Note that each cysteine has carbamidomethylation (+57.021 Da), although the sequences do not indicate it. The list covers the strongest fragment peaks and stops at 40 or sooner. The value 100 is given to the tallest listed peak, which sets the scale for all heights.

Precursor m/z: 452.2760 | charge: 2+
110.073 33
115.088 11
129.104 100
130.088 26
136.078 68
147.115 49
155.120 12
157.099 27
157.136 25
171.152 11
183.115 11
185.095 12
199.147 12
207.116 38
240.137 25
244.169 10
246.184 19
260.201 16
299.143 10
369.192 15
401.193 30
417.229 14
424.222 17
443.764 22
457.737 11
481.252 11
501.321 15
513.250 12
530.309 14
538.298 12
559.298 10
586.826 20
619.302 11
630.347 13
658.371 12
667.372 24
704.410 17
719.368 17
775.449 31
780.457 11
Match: KAMDIVVK
Assignment confidence: secure, 99%
Modifications: none; Formula: C40H74N10O11S; Bond coverage: 5 of 7; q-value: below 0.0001; Order taken from the database: M3-I5
Interpreted peaks: 129.104 = y1-H2O, 130.088 = y1-NH3, 147.115 = y1, 183.115 = b2-NH3, 246.184 = y2, 443.764 = parent-NH3^2, 559.298 = b5, 658.371 = b6, 704.410 = y6, 775.449 = y7

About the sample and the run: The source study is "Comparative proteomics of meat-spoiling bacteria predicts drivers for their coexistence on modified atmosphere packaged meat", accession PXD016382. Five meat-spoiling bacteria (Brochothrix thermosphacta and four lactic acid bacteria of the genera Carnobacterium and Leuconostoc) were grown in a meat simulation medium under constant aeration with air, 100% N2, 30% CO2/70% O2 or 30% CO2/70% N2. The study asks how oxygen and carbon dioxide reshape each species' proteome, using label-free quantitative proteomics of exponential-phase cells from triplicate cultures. Experimental condition: material: bacterial cells; medium: meat simulation medium; time: exponential growth phase. Enzyme: trypsin. The instrument in this experiment was Q Exactive HF-X; ions were fragmented by HCD.